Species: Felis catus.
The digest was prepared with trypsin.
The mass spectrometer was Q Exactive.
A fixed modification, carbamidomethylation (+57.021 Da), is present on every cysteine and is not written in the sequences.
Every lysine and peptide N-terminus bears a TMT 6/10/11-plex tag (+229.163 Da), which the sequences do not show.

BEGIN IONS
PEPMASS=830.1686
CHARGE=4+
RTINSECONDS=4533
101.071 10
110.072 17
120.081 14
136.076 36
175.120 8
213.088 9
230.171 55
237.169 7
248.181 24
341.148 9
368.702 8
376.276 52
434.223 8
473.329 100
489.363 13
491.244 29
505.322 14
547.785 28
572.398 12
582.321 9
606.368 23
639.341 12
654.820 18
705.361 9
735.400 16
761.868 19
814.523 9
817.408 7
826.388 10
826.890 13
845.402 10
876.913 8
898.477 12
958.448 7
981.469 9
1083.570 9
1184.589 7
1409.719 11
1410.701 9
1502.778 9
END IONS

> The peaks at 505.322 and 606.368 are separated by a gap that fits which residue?
A residue mass of 101.048, that of threonine (T), matches the observed gap of 101.046.

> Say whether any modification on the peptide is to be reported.
Negative.

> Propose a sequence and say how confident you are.
HSQGPMNLLSDPDQGVEVTGQYETEK (99%)

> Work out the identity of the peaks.
cleaved tag (230.171) | y1 (376.276) | immonium Y (136.076) | b7++ (491.244) | b8++ (547.785) | y3 (606.368) | immonium H (110.072) | y4 (735.400) | y2 (505.322) | b4 (639.341) | y5 (898.477) | b11 (1409.719) | immonium Q (101.071) | b11++ (705.361) | DP internal (213.088) | b3 (582.321) | PDQ internal (341.148) | y7 (1083.570) | b7 (981.469) | b5++ (368.702) | b6++ (434.223) | y8 (1184.589)

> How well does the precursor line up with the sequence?
With a calculated m/z of 830.1645, the error comes to +5.0 ppm.

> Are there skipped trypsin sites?
The peptide contains none.

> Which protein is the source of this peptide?
Inter-alpha-trypsin inhibitor heavy chain 4 (ITIH4, A0ABI7XZM6), residues 810 to 835.

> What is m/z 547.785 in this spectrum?
You are looking at b8++ at m/z 547.785, which corresponds to the first 8 residues (HSQGPMNL), charge 2+.